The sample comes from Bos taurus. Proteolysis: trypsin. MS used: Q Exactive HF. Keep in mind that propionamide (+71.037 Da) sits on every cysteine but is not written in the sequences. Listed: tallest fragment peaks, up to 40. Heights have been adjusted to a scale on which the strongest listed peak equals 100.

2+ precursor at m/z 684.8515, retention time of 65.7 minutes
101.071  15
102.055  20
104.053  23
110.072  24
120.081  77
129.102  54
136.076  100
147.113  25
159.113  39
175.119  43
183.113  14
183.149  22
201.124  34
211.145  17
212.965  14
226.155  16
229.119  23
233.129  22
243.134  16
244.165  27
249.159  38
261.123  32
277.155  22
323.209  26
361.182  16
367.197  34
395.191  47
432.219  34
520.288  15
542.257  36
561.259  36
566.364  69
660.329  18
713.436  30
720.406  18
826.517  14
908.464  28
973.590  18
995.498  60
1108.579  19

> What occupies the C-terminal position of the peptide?
Arginine, written R.

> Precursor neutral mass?
The calculation (m/z − 1.00728) × 2 returns 1367.688 Da.

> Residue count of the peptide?
It contains 12 residues.

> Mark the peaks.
{"175.119": "y1", "520.288": "y4", "720.406": "y6", "908.464": "y8", "995.498": "y9", "1108.579": "y10", "261.123": "b2", "233.129": "a2", "104.053": "imm. M", "120.081": "imm. F", "136.076": "imm. Y"}

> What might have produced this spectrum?
YPLSGMSLPTFR 99%

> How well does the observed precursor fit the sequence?
The computed m/z is 684.8527; the error is therefore -1.7 ppm.

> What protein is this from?
Alkylglycerone-phosphate synthase (AGPS, A0A3Q1NBU3), residues 173 to 184.

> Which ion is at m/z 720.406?
The ion observed at m/z 720.406 is y6. It represents the last 6 residues (SLPTFR), charge 1+.

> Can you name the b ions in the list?
b2.